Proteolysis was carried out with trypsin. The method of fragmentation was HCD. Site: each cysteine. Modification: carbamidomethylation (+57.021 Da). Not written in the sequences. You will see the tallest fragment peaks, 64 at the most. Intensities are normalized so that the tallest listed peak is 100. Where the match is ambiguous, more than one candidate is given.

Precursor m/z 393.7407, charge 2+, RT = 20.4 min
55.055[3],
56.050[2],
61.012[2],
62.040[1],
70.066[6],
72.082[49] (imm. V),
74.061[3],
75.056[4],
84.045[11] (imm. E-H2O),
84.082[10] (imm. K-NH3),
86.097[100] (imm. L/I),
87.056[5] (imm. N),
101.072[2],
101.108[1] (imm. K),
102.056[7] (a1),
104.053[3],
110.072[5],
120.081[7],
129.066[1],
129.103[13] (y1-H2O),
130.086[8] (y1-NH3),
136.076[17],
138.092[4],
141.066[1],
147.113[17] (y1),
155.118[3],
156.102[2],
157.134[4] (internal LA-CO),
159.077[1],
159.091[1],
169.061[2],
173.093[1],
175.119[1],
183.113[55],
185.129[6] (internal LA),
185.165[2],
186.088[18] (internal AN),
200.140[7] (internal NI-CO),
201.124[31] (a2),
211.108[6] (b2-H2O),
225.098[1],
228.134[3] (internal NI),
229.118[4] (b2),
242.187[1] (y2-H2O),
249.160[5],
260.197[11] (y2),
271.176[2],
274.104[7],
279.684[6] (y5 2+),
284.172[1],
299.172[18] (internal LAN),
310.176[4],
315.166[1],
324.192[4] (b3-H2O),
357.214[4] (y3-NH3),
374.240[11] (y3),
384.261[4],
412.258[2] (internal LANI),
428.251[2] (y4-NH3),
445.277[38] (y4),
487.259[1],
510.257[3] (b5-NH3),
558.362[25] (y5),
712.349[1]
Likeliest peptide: EVLANIK
Assignment confidence: good, 90%
Next best: EVIANIK (speculative, 5%)
Mass alone cannot separate the I and L versions.
Matched intensity: 73% | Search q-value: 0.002 | Stretches of unproven order: E1-V2